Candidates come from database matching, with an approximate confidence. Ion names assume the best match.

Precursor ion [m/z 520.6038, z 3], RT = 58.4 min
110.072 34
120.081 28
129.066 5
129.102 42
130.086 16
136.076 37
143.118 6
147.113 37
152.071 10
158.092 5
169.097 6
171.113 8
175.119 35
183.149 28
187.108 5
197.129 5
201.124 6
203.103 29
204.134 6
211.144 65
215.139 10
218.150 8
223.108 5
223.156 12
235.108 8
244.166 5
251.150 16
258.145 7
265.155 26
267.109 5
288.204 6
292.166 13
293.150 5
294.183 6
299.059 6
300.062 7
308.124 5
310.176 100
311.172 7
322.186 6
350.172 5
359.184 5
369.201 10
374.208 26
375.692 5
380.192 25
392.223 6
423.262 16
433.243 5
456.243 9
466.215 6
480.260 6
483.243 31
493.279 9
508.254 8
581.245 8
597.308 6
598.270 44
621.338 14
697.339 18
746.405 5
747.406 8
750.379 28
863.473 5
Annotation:
immonium H: 110.07
y1-NH3: 158.09
y1: 175.12
a2: 215.14
b5^2+: 311.17
y3: 369.20
b6^2+: 375.69
b3: 380.19
y4-NH3: 466.22
y4: 483.24
b4: 493.28
int(EHIQ): 508.25
y5-NH3: 581.25
y5: 598.27
b5: 621.34
y6: 697.34
b6: 750.38
Ranking:
* LEHIQELVDNGHR, 0.99
Modified residues: none
Theoretical neutral mass: 1558.7852 Da
Error: +2.8 ppm
Bonds covered: 9 of 12
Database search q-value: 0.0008
Order taken from the database: L1-H3, G11-H12

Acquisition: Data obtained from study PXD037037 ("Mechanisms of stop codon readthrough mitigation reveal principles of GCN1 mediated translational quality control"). The study covers Caenorhabditis elegans and Homo sapiens. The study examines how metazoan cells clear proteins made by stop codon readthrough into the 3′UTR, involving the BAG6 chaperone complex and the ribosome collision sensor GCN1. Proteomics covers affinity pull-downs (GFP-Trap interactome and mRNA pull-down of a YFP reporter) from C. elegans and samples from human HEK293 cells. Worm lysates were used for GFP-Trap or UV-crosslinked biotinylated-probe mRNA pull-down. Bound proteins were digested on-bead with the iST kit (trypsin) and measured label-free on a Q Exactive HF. The proteins underwent trypsin digestion. The instrument in this experiment was Q Exactive HF; ions were fragmented by HCD.